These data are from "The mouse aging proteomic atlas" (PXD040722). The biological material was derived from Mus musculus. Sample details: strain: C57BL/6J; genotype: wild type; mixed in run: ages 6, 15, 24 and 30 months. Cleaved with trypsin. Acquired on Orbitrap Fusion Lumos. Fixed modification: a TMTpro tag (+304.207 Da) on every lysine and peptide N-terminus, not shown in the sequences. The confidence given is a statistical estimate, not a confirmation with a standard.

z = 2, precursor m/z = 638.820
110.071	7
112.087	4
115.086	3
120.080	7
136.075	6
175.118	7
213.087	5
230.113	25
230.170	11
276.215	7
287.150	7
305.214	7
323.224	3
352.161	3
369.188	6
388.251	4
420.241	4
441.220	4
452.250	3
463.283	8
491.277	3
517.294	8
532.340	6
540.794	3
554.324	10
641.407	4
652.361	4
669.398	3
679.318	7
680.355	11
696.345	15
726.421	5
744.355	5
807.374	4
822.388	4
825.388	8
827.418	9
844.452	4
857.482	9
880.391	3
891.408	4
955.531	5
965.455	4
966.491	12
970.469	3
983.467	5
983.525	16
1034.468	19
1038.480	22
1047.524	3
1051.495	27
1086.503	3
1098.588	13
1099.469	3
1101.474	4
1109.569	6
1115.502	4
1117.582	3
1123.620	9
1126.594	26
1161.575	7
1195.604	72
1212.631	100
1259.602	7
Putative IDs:
* M[+15.9949]EYFRPN - 0.99
Calculated mass: 1275.6242 Da
Matched intensity: 22%
Bonds covered: 4 of 6
Protein match: Mitochondrial amidoxime reducing component 2 (Mtarc2, Q922Q1)
Organism: Mus musculus
Neutral mass: 1275.625 Da
Termini: one end was not made by the enzyme
Annotation: 230.113 is y2; 696.345 is y5; 825.388 is y6; 452.250 is b1; 744.355 is b3; 1047.524 is b5; 213.087 is y2-NH3; 369.188 is y3-NH3; 679.318 is y5-NH3; 807.374 is y6-H2O; 517.294 is b2-CH4SO; 680.355 is b3-CH4SO; 983.525 is b5-CH4SO; 112.087 is imm. R-NH3; 120.080 is imm. F; 136.075 is imm. Y; 305.214 is intact tag